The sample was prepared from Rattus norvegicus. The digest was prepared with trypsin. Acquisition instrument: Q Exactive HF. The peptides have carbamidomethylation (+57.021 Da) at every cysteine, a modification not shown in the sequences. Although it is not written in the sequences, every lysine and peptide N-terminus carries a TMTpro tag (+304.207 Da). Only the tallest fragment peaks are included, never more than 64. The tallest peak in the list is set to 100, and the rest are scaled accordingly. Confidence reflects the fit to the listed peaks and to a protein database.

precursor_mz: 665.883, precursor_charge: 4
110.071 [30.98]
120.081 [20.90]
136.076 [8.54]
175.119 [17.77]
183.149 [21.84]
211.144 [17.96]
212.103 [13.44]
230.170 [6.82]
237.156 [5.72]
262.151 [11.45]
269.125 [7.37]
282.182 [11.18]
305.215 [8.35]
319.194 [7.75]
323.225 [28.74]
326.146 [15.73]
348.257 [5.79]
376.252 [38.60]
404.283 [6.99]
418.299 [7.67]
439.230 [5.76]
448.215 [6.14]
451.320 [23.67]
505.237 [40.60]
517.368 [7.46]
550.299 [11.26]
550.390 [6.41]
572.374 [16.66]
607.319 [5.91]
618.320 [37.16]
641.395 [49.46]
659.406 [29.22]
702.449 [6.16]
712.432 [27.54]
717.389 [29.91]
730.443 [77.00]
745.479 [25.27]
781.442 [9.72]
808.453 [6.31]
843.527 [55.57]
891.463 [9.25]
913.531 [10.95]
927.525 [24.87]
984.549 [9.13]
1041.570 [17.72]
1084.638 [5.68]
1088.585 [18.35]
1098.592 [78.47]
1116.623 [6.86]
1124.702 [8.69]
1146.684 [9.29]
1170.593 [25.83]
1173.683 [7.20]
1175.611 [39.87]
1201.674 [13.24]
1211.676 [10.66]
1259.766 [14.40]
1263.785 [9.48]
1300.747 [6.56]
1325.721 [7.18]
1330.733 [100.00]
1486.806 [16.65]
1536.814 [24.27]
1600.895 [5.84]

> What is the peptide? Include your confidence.
#1 APVSALPLAPNNLGGGPIVLGGESR | 0.99

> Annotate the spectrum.
y1 at 175.119, internal LP-CO at 183.149, internal LP at 211.144, internal PN at 212.103, y2 at 262.151, internal GGGP at 269.125, internal ALP at 282.182, tag ion at 305.215, internal PNN at 326.146, a1 at 348.257, b1 at 376.252, internal PNNL at 439.230, y4 at 448.215, y5 at 505.237, b3 at 572.374, internal PLAPNN at 607.319, y6 at 618.320, b4-H2O at 641.395, b4 at 659.406, a5 at 702.449, b5-H2O at 712.432, y7 at 717.389, b5 at 730.443, b6 at 843.527, y9 at 927.525, y10 at 984.549, y11 at 1041.570, y12 at 1098.592, b9 at 1124.702, y13 at 1211.676, y14 at 1325.721, y16 at 1536.814

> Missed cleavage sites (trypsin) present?
Zero.

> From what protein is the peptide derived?
Syntaxin-5 (Stx5, Q08851), residues 214 to 238.

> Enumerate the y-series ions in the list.
y1, y2, y4, y5, y6, y7, y9, y10, y11, y12, y13, y14 and y16.

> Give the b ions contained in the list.
b1, b3, b4, b5, b6 and b9.